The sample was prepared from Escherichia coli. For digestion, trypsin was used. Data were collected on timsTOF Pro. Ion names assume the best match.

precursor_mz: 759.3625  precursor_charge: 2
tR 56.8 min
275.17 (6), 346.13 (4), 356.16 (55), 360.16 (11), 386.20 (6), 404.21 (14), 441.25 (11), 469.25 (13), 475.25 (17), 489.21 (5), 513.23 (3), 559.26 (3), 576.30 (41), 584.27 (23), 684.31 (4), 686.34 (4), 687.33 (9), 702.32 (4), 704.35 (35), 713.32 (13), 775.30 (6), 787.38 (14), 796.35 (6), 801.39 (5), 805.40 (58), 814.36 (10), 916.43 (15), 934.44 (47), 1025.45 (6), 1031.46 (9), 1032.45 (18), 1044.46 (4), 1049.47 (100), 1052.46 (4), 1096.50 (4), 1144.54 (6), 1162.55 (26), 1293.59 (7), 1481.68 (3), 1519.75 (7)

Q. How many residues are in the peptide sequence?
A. 13 residues.

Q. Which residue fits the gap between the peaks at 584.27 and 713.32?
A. A difference of 129.05 is observed; it matches glutamate (E), residue mass 129.04.

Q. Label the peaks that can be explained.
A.
m/z 275.17: y2
m/z 346.13: DET internal
m/z 356.16: b3
m/z 360.16: MLD internal
m/z 386.20: y3-H2O
m/z 404.21: y3
m/z 441.25: a4
m/z 469.25: b4
m/z 475.25: y4
m/z 576.30: y5
m/z 584.27: b5
m/z 686.34: y6-H2O
m/z 687.33: y6-NH3
m/z 704.35: y6
m/z 713.32: b6
m/z 787.38: y7-H2O
m/z 796.35: b7-H2O
m/z 805.40: y7
m/z 814.36: b7
m/z 916.43: y8-H2O
m/z 934.44: y8
m/z 1025.45: b9-H2O
m/z 1031.46: y9-H2O
m/z 1032.45: y9-NH3
m/z 1049.47: y9
m/z 1096.50: b10-H2O
m/z 1144.54: y10-H2O
m/z 1162.55: y10
m/z 1293.59: y11

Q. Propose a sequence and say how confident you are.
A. [-17.0265]-QLMLDETQTAEQK (99%)

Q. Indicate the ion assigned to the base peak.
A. The peak at m/z 1049.47 is assigned to y9, which represents the last 9 residues (DETQTAEQK), charge 1+.

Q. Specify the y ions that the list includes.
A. y2, y3, y4, y5, y6, y7, y8, y9, y10 and y11.

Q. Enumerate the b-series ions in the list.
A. b3, b4, b5, b6 and b7.

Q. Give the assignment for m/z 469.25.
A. m/z 469.25 = b4; the first 4 residues (QLML), charge 1+.